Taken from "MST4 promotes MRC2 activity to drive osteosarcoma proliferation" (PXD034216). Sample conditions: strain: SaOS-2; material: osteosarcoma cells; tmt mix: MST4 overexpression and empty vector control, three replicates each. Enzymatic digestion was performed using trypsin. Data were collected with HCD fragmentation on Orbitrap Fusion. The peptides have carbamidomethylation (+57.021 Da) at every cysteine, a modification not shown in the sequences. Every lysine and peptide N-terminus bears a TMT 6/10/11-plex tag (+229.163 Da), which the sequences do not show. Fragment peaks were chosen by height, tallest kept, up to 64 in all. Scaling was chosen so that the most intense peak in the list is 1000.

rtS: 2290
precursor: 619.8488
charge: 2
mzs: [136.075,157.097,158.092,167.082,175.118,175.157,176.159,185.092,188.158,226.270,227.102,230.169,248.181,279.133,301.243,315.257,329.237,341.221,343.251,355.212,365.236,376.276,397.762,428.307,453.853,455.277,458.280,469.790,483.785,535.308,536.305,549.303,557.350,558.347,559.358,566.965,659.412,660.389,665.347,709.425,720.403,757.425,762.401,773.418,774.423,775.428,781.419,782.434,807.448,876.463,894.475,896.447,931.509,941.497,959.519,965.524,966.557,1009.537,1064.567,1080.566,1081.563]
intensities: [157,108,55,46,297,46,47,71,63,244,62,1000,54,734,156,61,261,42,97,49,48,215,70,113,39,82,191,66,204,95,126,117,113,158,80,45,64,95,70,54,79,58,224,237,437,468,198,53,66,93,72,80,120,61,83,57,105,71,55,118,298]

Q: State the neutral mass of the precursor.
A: Applying (m/z − 1.00728) × 2 yields 1237.683 Da.

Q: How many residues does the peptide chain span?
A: The peptide is 9 residues long.

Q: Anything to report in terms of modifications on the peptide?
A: No modification to report.

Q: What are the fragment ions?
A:
230.169,whole tag
175.118,y1
781.419,y7
458.280,b2
136.075,imm. Y
343.251,b1
876.463,b6-H2O
896.447,y8
720.403,b4
894.475,b6
807.448,b5
315.257,a1
965.524,b7
1064.567,b8
158.092,y1-NH3

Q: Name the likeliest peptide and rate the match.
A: IDYVSSAVR, probability 0.99